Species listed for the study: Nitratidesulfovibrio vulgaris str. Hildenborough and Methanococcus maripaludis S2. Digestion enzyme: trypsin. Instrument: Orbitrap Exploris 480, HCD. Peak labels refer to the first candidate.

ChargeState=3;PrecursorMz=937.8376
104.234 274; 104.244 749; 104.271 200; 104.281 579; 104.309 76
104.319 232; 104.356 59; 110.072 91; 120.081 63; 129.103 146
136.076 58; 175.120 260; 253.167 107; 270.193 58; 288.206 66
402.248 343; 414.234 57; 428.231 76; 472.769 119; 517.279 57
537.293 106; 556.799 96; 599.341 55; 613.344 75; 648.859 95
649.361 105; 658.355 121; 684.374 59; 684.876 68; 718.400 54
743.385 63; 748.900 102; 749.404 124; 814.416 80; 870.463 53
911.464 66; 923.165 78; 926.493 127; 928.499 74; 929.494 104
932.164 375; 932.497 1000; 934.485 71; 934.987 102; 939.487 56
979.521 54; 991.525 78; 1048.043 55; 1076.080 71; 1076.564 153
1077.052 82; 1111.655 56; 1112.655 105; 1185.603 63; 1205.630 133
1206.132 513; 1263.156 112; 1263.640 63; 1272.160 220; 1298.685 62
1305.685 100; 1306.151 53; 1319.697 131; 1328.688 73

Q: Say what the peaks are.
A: 175.120 = y1; 288.206 = y2; 402.248 = y3; 517.279 = y4; 472.769 = y8++; 537.293 = y9++; 658.355 = y11++; 929.494 = y17++; 1076.080 = y20++; 270.193 = b2; 718.400 = b6; 428.231 = b7++; 556.799 = b10++; 613.344 = b11++; 648.859 = b12++; 684.374 = b13++; 748.900 = b14++; 934.485 = b17++; 1205.630 = b22++; 743.385 = y6-NH3; 814.416 = y7-NH3; 1185.603 = y10-NH3; 1298.685 = y11-NH3; 870.463 = y16-NH3++; 1263.156 = y23-NH3++; 253.167 = b2-NH3; 932.164 = precursor-NH3+++; 110.072 = immonium H; 136.076 = immonium Y; 649.361 = b12++ isotope; 684.876 = b13++ isotope; 749.404 = b14++ isotope; 932.497 = precursor-NH3+++ isotope; 934.987 = b17++ isotope

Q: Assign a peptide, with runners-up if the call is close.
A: LREYVGHVTGLAAEIEELASRDNLR
Confidence: high, 99%

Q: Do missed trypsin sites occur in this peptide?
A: Yes, 2: after R2 and R21.

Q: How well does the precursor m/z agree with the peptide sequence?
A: Computed m/z 937.8298, giving +8.3 ppm error.